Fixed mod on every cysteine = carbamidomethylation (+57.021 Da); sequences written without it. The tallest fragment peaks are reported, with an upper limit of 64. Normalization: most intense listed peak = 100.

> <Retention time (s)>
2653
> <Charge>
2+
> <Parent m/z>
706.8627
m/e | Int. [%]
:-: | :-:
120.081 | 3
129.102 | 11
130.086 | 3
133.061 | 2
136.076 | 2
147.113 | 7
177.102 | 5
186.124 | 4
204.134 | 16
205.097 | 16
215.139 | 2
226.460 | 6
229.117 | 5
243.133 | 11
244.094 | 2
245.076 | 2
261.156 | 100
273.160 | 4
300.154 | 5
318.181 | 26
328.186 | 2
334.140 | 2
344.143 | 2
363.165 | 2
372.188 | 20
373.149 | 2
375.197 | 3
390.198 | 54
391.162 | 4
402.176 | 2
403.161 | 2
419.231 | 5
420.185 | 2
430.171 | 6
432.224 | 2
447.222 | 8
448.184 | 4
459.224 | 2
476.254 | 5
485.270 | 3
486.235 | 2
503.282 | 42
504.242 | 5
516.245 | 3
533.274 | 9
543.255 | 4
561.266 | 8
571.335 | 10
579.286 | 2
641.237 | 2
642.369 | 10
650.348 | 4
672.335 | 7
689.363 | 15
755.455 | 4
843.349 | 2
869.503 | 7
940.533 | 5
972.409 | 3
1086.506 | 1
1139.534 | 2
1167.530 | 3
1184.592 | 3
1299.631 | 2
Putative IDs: {"LDDEANIAPWLR": 0.90}
Precursor mass error: +0.9 ppm; Matched intensity: 10%; Backbone bonds with an ion: 8 of 11; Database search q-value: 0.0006; Measured neutral mass: 1411.711 Da; Stretches of unproven order: P9-R12
Annotation: 229.117 is b2+, 344.143 is b3+, 571.335 is y4+, 641.237 is b6-NH3+, 642.369 is y5+, 755.455 is y6+, 869.503 is y7+, 940.533 is y8+, 1184.592 is y10+, 1299.631 is y11+

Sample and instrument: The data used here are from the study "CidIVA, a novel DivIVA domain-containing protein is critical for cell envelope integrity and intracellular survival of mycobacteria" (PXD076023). Recorded for this sample: organism: Mycobacterium smegmatis; material: cell lysate immunoprecipitate; treatment: anti-FLAG pull-down; time: 12 h growth. Enzymatic digestion was performed using trypsin. Fragment spectra were generated by HCD and measured on orbitrap.